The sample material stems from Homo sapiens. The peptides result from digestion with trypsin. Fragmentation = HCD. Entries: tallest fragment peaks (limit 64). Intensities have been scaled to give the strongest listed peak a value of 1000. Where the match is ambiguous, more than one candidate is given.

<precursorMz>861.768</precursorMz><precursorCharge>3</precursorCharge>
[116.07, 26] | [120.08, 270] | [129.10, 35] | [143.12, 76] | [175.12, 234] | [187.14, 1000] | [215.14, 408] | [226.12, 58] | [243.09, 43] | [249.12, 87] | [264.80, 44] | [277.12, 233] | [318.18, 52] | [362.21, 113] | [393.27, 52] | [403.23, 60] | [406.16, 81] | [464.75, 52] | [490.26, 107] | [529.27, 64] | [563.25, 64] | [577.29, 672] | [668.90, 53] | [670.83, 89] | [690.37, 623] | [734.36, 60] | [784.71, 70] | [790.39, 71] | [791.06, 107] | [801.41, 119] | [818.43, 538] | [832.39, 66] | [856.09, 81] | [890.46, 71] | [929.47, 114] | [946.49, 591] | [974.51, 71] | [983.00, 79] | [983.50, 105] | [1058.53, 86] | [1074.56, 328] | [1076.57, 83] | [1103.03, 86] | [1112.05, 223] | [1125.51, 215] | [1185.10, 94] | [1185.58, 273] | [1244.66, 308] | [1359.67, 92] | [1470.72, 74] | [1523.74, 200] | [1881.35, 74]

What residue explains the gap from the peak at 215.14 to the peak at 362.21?
The residue mass of phenylalanine (F) is 147.07, which matches the gap of 147.07.

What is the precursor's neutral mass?
2582.282 Da [(m/z − 1.00728) × 3].

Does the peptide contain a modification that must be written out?
None.

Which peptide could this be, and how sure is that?
TLFEEANKKYDGLQQQLSSVER (0.99)

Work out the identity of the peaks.
imm(F) (120.08), y1 (175.12), a2 (187.14), b2 (215.14), internal-FE-CO (249.12), internal-FE (277.12), b3 (362.21), y3 (403.23), internal-FEE (406.16), y8-H2O(2+) (464.75), y4 (490.26), y9-NH3(2+) (529.27), y5 (577.29), y6 (690.37), y20(3+) (790.39), y7-NH3 (801.41), y7 (818.43), p-NH3(3+) (856.09), y8-NH3 (929.47), y8 (946.49), y9 (1074.56), y19-NH3(2+) (1103.03), y20(2+) (1185.10), y11 (1244.66), y12 (1359.67)